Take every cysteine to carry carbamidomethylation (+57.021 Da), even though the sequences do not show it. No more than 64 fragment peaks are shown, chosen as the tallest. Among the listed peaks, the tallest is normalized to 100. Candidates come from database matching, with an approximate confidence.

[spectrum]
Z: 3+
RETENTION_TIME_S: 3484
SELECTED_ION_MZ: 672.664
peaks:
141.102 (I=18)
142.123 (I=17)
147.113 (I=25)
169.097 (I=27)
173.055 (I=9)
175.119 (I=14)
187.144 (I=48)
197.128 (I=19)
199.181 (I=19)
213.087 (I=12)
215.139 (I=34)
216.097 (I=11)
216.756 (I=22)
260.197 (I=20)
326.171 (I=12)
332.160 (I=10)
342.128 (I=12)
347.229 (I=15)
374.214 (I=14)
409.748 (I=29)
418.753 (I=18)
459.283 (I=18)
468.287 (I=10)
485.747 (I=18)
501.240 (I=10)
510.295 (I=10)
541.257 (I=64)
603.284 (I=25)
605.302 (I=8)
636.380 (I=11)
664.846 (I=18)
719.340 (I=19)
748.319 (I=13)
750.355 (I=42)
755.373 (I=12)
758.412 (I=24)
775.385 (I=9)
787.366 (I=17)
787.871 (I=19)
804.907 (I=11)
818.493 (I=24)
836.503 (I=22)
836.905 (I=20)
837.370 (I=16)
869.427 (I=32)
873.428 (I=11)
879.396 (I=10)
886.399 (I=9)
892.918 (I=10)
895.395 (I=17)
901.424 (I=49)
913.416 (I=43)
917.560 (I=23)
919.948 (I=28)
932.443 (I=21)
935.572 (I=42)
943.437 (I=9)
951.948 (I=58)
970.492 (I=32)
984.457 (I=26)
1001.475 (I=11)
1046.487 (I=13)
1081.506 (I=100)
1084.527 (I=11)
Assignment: ITEVARM[+15.9949]DNPDTFYSLK (99%)
Chemical formula: C88H138N22O30S
Monoisotopic mass: 2014.9670 Da
Intensity explained: 41%
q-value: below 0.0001
Order not fixed by the main ion series: A5-D8, T12-F13
Fragment matches: 147.113 y1, 187.144 a2, 197.128 b2-H2O, 215.139 b2, 260.197 y2, 326.171 b3-H2O, 347.229 y3, 485.747 y8++, 510.295 y4, 755.373 y13-CH4SO++, 758.412 y6, 787.366 y13++, 787.871 y13++ isotope, 804.907 y14-CH4SO++, 836.905 y14++, 869.427 y15-CH4SO++, 873.428 y7, 892.918 y15-NH3++, 901.424 y15++, 919.948 y16-CH4SO++, 932.443 b8, 943.437 y16-NH3++, 951.948 y16++, 970.492 y8, 1046.487 b9, 1084.527 y9

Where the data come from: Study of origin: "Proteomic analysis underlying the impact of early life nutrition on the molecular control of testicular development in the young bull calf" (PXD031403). Sample from Bos taurus. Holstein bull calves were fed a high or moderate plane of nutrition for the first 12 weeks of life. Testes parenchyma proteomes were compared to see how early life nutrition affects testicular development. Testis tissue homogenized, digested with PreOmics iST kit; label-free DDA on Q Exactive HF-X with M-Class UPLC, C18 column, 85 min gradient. Experimental condition: material: testes parenchyma. Proteins were digested with trypsin. Fragmentation type: HCD.